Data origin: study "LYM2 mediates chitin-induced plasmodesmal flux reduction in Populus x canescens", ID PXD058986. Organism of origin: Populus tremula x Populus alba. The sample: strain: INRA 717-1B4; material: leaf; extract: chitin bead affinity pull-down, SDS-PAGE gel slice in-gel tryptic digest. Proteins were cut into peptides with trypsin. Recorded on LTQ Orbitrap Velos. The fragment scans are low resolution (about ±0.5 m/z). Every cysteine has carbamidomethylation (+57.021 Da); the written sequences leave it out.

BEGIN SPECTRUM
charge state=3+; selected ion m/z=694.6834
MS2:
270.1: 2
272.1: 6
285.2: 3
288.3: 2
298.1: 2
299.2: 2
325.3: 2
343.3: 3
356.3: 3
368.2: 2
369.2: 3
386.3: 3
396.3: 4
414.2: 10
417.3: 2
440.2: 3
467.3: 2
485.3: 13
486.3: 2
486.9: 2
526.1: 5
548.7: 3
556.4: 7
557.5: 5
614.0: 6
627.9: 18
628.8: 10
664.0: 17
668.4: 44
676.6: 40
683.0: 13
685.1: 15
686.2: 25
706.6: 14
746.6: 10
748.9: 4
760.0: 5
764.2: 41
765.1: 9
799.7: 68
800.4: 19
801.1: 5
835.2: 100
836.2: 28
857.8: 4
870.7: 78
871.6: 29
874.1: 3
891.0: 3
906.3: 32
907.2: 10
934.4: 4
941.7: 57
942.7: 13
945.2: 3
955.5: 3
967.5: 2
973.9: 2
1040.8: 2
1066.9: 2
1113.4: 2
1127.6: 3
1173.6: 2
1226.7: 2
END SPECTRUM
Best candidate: AEAAAAADGQPLIGEETDKPK [near certain, 99%]
Mods: none
Mass error: +0.3 ppm
Observed mass: 2081.028 Da
Order not fixed by the main ion series: A1-E2, G9-Q10, P11-K21
Ion assignments: b3+ at 272.1, b4-H2O+ at 325.3, b4+ at 343.3, a5+ at 386.3, b5-H2O+ at 396.3, b5+ at 414.2, b6+ at 485.3, b6+ M+1 at 486.3, b7+ at 556.4, y11++ at 614.0, y13++ at 706.6, y14++ at 764.2, y15++ at 799.7, y16++ at 835.2, y17++ at 870.7, y18++ at 906.3, y19++ at 941.7, y11+ at 1226.7